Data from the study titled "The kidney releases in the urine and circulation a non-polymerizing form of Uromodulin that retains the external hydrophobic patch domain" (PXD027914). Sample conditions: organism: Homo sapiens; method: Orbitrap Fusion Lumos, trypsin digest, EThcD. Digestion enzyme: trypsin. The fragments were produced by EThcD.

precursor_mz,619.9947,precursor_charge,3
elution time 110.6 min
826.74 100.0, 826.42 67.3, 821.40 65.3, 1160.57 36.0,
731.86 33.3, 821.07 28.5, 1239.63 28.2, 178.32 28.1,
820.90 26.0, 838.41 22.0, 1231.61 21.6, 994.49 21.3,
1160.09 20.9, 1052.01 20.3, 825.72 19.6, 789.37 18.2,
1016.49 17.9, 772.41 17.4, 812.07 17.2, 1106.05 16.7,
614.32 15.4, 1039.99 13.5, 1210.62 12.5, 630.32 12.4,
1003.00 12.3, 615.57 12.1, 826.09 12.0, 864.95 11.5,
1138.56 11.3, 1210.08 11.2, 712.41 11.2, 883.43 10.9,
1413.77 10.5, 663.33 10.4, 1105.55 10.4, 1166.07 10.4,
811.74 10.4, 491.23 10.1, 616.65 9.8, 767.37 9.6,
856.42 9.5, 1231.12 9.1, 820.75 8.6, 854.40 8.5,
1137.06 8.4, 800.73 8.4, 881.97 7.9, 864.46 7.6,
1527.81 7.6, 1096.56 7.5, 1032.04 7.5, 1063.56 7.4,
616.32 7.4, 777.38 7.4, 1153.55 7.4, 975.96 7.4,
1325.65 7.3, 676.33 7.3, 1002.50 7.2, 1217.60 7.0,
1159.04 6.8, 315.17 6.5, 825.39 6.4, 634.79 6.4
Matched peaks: y6 = 676.33, y14^2 = 772.41, z16^2 = 864.46, b3 +NSL = 315.17, c13 = 1413.77, c14 +N = 1527.81, precursor-NH3^3 = 614.32, z16^2 iso1 = 864.95
Assignment: NSLPPVVYQALVDNSNK (90%)
Modified residues: none | Chemical formula: C82H132N22O27 | Calculated mass: 1856.9632 Da | Error: -0.5 ppm | Bonds covered: 5 of 16 | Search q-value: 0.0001 | Neutral mass: 1856.962 Da | Order not fixed by the main ion series: S2-L3, P4-L11, V12-D13, S15-K17